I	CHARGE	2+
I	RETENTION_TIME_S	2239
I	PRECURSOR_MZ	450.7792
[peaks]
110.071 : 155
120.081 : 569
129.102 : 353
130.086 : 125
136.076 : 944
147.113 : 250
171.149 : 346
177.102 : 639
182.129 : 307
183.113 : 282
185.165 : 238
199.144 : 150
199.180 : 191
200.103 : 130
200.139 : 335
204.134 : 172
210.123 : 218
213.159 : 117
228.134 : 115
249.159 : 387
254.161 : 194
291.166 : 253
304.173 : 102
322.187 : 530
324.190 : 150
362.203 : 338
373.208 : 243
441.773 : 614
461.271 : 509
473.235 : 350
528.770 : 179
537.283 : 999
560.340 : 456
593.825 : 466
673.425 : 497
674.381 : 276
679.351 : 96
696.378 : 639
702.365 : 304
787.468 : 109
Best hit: QVIVVASGK [99%]
PTMs: none | Elemental formula: C40H73N11O12 | Calculated mass: 899.5440 Da | Precursor mass error: -0.2 ppm | Share of listed intensity explained: 33% | Backbone bonds with an ion: 7 of 8 | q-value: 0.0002 | Observed mass: 899.544 Da | Residues the ladder does not order: Q1-V2
Labelled peaks:
* 129.102 = y1-H2O
* 130.086 = y1-NH3
* 147.113 = y1
* 200.139 = a2
* 204.134 = y2
* 210.123 = b2-H2O
* 228.134 = b2
* 291.166 = y3
* 324.190 = b3-NH3
* 362.203 = y4
* 441.773 = precursor-H2O(2+)
* 461.271 = y5
* 560.340 = y6
* 673.425 = y7

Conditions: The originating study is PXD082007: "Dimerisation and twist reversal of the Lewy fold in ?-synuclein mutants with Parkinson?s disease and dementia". The material is from Homo sapiens. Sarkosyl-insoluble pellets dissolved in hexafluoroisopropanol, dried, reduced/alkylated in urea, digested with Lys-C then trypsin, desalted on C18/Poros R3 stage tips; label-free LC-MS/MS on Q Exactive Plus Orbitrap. Proteins were digested with trypsin. Fragmentation was done with HCD.